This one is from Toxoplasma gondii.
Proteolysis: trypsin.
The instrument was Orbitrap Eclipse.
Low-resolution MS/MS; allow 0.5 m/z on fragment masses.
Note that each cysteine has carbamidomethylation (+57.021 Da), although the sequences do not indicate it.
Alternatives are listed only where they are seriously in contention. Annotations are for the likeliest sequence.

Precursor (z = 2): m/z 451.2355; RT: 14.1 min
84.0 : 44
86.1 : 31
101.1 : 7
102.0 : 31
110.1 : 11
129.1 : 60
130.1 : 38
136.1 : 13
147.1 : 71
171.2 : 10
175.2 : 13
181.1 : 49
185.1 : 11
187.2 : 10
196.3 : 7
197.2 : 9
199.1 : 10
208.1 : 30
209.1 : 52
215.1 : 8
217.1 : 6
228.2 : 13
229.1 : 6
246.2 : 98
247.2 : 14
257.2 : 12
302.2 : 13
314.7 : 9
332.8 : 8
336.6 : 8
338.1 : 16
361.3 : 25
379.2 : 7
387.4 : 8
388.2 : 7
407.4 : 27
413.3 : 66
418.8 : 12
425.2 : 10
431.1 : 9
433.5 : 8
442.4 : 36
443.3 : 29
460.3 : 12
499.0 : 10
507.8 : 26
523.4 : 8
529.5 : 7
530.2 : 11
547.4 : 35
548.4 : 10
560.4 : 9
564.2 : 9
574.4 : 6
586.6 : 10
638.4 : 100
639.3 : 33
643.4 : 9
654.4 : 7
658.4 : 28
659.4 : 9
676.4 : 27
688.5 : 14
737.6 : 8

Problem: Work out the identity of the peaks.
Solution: 147.1 -> y1 +K; 246.2 -> y2 +V; 361.3 -> y3 +D; 460.3 -> y4 +V; 547.4 -> y5 +S; 676.4 -> y6 +E; 387.4 -> y7^2 +P; 129.1 -> y1-H2O; 529.5 -> y5-H2O; 658.4 -> y6-H2O; 208.1 -> b2-H2O; 209.1 -> b2-NH3; 338.1 -> b3-NH3; 425.2 -> b4-NH3; 523.4 -> b5-H2O; 101.1 -> a1; 442.4 -> p-H2O^2; 548.4 -> y5 M+1

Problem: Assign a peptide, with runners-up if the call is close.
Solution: QPESVDVK 0.99